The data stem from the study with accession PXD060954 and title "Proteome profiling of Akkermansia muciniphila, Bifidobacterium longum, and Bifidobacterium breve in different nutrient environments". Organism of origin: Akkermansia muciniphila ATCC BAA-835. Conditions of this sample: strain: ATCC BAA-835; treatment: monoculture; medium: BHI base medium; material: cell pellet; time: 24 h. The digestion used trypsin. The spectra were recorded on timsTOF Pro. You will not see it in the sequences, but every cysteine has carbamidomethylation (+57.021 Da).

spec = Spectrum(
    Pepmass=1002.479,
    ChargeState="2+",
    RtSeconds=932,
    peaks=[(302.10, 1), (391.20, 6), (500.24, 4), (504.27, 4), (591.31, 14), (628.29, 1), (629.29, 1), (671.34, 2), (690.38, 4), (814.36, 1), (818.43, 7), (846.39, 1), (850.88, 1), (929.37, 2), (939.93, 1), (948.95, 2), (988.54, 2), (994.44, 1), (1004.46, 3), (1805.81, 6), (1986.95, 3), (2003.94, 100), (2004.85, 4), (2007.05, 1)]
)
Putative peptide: VVDGEQADDSGLQVSLTDR
ID confidence: 99%
Elemental formula: C81H134N24O35 | Intensity explained: 88% | Bond coverage: 11 of 18 | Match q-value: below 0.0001 | From protein: exo-alpha-sialidase (Amuc_1547, B2ULI1) | Protein positions: 476-494 | Observed mass: 2002.943 Da | Residues whose order the peaks leave open: D3-E5, A7-D8, G11-L12, T17-R19
Peak identities: 391.20 [y3], 504.27 [y4], 591.31 [y5], 690.38 [y6], 818.43 [y7], 988.54 [y9], 1805.81 [y17], 500.24 [b5], 628.29 [b6], 814.36 [b8], 929.37 [b9], 2003.94 [p], 302.10 [int DGE]